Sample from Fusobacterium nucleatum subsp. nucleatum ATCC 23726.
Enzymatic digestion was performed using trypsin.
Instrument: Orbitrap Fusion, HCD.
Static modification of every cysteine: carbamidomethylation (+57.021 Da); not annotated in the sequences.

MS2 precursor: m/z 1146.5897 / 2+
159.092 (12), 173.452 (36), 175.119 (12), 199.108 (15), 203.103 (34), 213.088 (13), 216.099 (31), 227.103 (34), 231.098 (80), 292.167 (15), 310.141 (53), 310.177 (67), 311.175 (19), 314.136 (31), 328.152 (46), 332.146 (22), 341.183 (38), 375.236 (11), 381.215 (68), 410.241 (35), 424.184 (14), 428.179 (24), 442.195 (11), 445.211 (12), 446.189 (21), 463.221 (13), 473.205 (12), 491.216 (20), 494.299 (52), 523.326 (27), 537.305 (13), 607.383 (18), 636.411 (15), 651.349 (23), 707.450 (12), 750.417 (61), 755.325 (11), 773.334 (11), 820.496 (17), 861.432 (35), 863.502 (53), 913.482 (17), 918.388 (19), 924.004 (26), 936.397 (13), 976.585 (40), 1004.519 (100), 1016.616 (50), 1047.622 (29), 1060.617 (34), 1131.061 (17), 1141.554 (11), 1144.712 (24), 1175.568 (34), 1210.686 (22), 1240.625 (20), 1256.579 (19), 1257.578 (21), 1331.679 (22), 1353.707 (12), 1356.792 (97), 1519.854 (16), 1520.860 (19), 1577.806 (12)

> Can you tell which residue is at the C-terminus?
It is lysine (K).

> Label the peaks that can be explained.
{"310.18": "y2", "381.22": "y3", "494.30": "y4", "607.38": "y5", "820.50": "y7", "1016.62": "y9", "1144.71": "y10", "1356.79": "y12", "1519.85": "y13", "924.00": "y16^2", "231.10": "b2", "332.15": "b3", "446.19": "b4", "773.33": "b7", "936.40": "b8", "292.17": "y2-18", "213.09": "b2-18", "314.14": "b3-18", "428.18": "b4-18", "755.33": "b7-18", "918.39": "b8-18", "203.10": "a2", "310.14": "internal-PET-18", "311.18": "internal-PVN", "328.15": "internal-PET", "341.18": "internal-PDK", "410.24": "internal-PVNV", "442.20": "internal-ETNP", "491.22": "internal-PETY", "523.33": "internal-PVNVI", "537.31": "internal-PDKPV", "636.41": "internal-PVNVII", "651.35": "internal-PDKPVN", "1520.86": "y13 13C"}

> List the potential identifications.
TETNPETYPDKPVNVIIAYK
Match probability: 0.99

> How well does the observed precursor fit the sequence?
Theoretical m/z = 1146.5915, thus error = -1.6 ppm.

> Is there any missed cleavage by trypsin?
It has none.

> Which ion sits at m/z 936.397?
The identity of the m/z 936.397 peak is b8: the first 8 residues (TETNPETY), charge 1+.